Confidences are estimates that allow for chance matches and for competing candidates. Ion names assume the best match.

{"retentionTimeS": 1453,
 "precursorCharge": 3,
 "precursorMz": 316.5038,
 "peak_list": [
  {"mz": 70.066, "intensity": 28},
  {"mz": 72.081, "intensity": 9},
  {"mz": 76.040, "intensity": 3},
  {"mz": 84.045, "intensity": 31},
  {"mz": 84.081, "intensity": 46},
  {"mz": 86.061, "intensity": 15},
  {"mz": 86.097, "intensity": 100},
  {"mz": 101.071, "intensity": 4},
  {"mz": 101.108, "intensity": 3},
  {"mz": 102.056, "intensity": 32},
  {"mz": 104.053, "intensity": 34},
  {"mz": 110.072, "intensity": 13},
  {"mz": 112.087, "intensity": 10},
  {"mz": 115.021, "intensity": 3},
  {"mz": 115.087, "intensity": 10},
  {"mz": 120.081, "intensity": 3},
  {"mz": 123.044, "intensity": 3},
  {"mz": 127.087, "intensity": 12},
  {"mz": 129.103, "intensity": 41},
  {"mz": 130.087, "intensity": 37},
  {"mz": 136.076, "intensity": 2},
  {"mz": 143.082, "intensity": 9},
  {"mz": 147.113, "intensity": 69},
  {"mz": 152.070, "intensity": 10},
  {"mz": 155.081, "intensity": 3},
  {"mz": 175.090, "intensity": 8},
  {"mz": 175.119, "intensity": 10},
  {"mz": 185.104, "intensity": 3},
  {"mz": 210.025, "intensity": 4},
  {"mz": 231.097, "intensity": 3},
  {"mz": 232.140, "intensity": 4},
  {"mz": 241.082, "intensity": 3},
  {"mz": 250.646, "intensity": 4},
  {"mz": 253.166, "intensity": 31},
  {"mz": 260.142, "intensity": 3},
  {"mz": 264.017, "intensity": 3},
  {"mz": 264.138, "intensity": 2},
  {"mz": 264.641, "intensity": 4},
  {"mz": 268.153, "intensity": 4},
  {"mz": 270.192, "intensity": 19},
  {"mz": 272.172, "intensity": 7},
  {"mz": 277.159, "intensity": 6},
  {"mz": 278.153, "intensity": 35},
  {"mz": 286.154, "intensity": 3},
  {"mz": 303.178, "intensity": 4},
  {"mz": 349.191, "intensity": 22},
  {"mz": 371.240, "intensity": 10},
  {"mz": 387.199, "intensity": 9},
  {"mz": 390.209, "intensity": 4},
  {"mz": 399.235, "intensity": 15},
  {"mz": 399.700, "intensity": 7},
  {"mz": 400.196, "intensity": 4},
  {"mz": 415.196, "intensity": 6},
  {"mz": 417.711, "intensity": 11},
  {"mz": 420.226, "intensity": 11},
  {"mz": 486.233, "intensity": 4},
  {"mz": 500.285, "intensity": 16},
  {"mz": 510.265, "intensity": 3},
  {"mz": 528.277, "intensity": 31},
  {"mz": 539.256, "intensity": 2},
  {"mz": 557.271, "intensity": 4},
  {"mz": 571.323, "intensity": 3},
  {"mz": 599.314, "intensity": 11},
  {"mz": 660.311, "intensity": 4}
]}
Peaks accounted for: 147.113 -> y_1, 278.153 -> y_2, 349.191 -> y_3, 420.226 -> y_4, 417.711 -> y_7²⁺, 270.192 -> b_2, 399.235 -> b_3, 528.277 -> b_4, 264.641 -> b_4²⁺, 599.314 -> b_5, 129.103 -> y_1-H2O, 130.087 -> y_1-NH3, 260.142 -> y_2-H2O, 253.166 -> b_2-NH3, 127.087 -> b_2-NH3²⁺, 510.265 -> b_4-H2O, 371.240 -> a_3, 500.285 -> a_4, 571.323 -> a_5, 115.087 -> AA-CO internal, 143.082 -> AA internal, 415.196 -> REE internal, 486.233 -> REEA internal, 84.045 -> imm E-H2O, 84.081 -> imm K-NH3, 86.097 -> imm L/I, 101.108 -> imm K, 102.056 -> imm E, 104.053 -> imm M, 112.087 -> imm R-NH3
Peptide matches:
  LREEAAMK, probability 99%
Modifications: none
Precursor mass error: -1.1 ppm
Matched intensity: 77%
Taxon: Mus musculus

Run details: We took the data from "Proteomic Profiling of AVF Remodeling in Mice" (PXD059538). Material from Mus musculus was analysed. Sample details: material: inferior vena cava tissue; time: postoperative day 7. Protease: trypsin. For these measurements the instrument was Q Exactive HF.